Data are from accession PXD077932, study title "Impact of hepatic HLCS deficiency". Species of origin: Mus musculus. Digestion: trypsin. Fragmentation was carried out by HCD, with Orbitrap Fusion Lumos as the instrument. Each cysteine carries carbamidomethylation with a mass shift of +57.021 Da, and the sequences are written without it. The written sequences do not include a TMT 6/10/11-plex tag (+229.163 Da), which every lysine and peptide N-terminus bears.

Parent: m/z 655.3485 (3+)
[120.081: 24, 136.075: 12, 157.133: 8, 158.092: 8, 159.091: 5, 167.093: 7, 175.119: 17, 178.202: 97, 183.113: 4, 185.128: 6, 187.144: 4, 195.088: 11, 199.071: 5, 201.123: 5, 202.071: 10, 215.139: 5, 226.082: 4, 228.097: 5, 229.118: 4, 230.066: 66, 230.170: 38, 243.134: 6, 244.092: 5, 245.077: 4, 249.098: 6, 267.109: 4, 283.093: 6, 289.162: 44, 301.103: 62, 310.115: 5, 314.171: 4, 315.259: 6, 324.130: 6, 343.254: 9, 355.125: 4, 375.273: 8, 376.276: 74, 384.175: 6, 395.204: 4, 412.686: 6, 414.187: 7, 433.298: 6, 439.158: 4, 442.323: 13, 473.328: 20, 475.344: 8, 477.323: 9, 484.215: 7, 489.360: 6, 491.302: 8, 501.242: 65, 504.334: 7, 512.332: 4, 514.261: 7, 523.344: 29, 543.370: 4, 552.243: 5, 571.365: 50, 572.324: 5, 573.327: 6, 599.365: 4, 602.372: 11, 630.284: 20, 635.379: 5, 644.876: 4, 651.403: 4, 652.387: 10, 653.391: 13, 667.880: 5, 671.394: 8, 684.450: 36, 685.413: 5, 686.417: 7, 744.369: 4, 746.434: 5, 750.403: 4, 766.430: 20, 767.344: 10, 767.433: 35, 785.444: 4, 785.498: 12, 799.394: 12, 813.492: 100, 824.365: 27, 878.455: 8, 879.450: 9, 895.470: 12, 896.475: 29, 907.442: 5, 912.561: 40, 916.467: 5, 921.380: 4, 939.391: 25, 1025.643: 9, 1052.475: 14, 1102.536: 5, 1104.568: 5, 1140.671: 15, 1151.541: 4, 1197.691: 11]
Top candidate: LVELEVLDGHEPDGGR
Confidence: firm
Other contenders: n/a
Mods: only the fixed ones; Monoisotopic mass: 1963.0214 Da; Error: +1.2 ppm; Share of listed intensity explained: 44%; Precursor neutral mass: 1963.024 Da; Order not fixed by the main ion series: P12-D13
Fragment matches: b5 = 813.492 | y5 = 501.242 | b3 = 571.365 | y3 = 289.162 | b6 = 912.561 | whole tag = 230.170 | b4 = 684.450 | y8 = 824.365 | y9 = 939.391 | y6 = 630.284 | y1 = 175.119 | b8 = 1140.671 | y10 = 1052.475 | b2 = 442.323 | b15++ = 895.470 | a5 = 785.498 | b9 = 1197.691 | y7 = 767.344 | b1 = 343.254 | b7 = 1025.643 | y1-NH3 = 158.092 | y5-NH3 = 484.215 | y7++ = 384.175 | a1 = 315.259 | y8++ = 412.686 | internal GHE = 324.130 | internal DGH = 310.115 | b10++ = 667.880 | y9-H2O = 921.380 | a3 = 543.370 | internal DGHE = 439.158 | y11 = 1151.541